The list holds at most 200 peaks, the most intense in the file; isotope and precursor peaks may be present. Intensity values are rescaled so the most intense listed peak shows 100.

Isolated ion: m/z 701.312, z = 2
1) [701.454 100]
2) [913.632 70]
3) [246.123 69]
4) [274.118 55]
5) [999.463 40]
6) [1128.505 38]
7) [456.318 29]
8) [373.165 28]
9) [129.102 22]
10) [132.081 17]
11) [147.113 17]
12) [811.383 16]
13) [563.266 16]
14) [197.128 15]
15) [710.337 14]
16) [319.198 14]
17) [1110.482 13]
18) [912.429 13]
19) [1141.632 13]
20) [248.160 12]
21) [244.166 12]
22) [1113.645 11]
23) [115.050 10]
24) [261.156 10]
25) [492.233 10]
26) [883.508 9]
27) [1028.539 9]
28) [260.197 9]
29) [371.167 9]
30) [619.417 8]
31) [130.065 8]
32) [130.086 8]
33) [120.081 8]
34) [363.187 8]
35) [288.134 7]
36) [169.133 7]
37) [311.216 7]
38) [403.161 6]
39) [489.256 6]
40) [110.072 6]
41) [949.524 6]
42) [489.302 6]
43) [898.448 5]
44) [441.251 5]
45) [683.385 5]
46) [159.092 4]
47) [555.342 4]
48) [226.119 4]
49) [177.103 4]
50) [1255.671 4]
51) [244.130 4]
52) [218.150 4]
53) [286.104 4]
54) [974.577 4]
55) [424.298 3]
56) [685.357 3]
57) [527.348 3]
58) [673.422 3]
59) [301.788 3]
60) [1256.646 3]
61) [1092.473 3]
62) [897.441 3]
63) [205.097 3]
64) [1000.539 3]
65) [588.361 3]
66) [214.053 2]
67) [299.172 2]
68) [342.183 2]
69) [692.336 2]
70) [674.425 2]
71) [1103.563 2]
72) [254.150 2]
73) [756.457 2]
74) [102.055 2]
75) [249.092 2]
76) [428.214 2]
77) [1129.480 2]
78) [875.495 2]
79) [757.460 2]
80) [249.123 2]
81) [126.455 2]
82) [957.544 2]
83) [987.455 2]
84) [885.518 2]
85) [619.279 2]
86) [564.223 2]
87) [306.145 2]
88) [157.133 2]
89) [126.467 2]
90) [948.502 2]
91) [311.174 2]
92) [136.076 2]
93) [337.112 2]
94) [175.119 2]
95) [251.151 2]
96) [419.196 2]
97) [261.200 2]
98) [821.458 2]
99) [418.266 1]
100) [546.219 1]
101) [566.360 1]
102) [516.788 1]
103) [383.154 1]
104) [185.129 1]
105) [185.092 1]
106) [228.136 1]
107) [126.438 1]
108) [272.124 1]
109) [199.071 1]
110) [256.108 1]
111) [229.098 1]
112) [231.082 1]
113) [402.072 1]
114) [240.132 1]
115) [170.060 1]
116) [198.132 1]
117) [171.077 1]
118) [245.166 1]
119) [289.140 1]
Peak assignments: {"246.12": "a2", "274.12": "b2", "999.46": "y9", "1128.51": "y10", "129.10": "y1-H2O", "147.11": "y1", "811.38": "y7", "563.27": "y5", "710.34": "y6", "912.43": "y8", "248.16": "y2", "492.23": "y4", "130.09": "y1-NH3", "120.08": "immonium F", "363.19": "y3", "403.16": "b3", "159.09": "immonium W", "102.06": "immonium E", "249.12": "internal TF", "256.11": "b2-H2O"}
Peptide matches: {"SWESTTFAEDTK": "very high"}
Mods: none; Formula: C61H88N14O24; Calculated monoisotopic mass: 1400.6096 Da; Share of listed intensity explained: 38%; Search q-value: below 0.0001; Protein match: Leukotriene A-4 hydrolase homolog (SMACR_09169, A0A8S9A0X3); Protein positions: 205-216; Organism: Sordaria macrospora
Probable co-eluting peptide: GFTM[+15.9949]QM[+15.9949]ALAVTAK (2+), giving b2 205.10, y2 218.15, b3 306.15, y3 319.20, y4 418.27, y5 489.30, y7 673.42

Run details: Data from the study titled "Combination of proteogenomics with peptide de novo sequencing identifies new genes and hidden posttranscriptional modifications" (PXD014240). The sample under study is from Sordaria macrospora. Recorded for this sample: strain: R19027 (wild type); genotype: wild type; genome: PRJNA391581; material: mycelium; time: 7 days; medium: BMM liquid medium; method: trypsin digestion, pH 8. The proteins were cleaved with trypsin.